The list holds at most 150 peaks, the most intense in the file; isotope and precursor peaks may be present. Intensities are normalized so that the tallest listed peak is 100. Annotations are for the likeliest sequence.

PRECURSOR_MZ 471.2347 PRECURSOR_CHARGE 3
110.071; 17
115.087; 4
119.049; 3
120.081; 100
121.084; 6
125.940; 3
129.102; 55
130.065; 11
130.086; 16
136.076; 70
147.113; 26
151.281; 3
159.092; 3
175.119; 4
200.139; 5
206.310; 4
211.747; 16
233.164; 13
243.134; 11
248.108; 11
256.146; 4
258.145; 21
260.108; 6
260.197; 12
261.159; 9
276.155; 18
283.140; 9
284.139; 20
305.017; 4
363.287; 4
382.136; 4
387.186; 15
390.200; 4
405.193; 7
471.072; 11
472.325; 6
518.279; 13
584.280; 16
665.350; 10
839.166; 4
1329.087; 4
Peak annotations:
mz,ion
147.113,y1 +K
276.155,y2 +E
405.193,y3 +E
518.279,y4 +L
665.350,y5 +F
584.280,b5
129.102,y1-H2O
130.086,y1-NH3
258.145,y2-H2O
387.186,y3-H2O
283.140,b3-H2O
233.164,internal FL-CO
243.134,internal LE
256.146,internal PW-CO
261.159,internal FL
284.139,internal PW
390.200,internal FLE
120.081,Imm-F
136.076,Imm-Y
159.092,Imm-W
121.084,Imm-F M+1
Peptide call: DGKPWYFLEEK, very strong, 99%
Molecular formula: C68H94N14O19
Error: +0.2 ppm
Explained intensity: 77%
Backbone bonds with an ion: 6 of 10
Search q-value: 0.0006
Source protein: Succinate dehydrogenase flavoprotein subunit (sdhA, P08065)

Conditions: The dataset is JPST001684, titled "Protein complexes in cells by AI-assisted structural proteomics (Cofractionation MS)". The sample was obtained from Bacillus subtilis subsp. subtilis str. 168. Recorded for this sample: strain: 168. Proteolytic enzyme: trypsin. Spectra from Q Exactive.